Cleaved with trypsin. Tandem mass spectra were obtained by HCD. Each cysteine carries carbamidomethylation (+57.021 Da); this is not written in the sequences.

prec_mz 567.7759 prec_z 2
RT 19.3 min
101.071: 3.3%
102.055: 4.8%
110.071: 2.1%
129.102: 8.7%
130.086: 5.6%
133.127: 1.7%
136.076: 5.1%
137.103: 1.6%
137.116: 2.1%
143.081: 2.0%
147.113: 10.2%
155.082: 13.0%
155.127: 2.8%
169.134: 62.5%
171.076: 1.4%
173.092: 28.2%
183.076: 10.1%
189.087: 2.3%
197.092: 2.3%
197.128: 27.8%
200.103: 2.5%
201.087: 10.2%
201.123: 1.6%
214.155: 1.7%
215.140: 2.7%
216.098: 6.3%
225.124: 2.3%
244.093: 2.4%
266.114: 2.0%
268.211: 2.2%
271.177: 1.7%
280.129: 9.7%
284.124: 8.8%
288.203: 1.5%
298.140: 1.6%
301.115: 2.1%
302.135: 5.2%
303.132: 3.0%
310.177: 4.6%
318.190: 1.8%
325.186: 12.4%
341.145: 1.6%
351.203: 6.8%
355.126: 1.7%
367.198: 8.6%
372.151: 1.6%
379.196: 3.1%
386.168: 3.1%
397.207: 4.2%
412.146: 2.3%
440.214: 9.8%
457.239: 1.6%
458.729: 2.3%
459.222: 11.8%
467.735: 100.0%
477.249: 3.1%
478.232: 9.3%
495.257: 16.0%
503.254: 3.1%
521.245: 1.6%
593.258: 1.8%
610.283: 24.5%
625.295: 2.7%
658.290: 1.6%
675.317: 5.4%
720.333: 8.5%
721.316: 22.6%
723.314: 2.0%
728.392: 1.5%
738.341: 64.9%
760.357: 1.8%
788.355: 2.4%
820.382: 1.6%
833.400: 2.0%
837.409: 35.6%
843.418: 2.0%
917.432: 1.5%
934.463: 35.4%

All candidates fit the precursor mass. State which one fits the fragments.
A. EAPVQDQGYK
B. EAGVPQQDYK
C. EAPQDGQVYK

A fits best. The matched b and y ions number 13 for A, 6 for B and 8 for C.

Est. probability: 99%
Peak identities: 147.113 [y(1)], 310.177 [y(2)], 367.198 [y(3)], 495.257 [y(4)], 610.283 [y(5)], 738.341 [y(6)], 837.409 [y(7)], 934.463 [y(8)], 467.735 [y(8)^2], 503.254 [y(9)^2], 201.087 [b(2)], 298.140 [b(3)], 397.207 [b(4)], 129.102 [y(1)-H2O], 130.086 [y(1)-NH3], 477.249 [y(4)-H2O], 478.232 [y(4)-NH3], 593.258 [y(5)-NH3], 720.333 [y(6)-H2O], 721.316 [y(6)-NH3], 820.382 [y(7)-NH3], 917.432 [y(8)-NH3], 458.729 [y(8)-H2O^2], 459.222 [y(8)-NH3^2], 183.076 [b(2)-H2O], 280.129 [b(3)-H2O], 379.196 [b(4)-H2O], 102.055 [a(1)], 173.092 [a(2)], 169.134 [int PV-CO], 197.128 [int PV], 216.098 [int QD-CO], 244.093 [int QD], 301.115 [int DQG], 325.186 [int PVQ], 372.151 [int QDQ], 440.214 [int PVQD], 625.295 [int PVQDQG], 101.071 [immonium Q], 136.076 [immonium Y]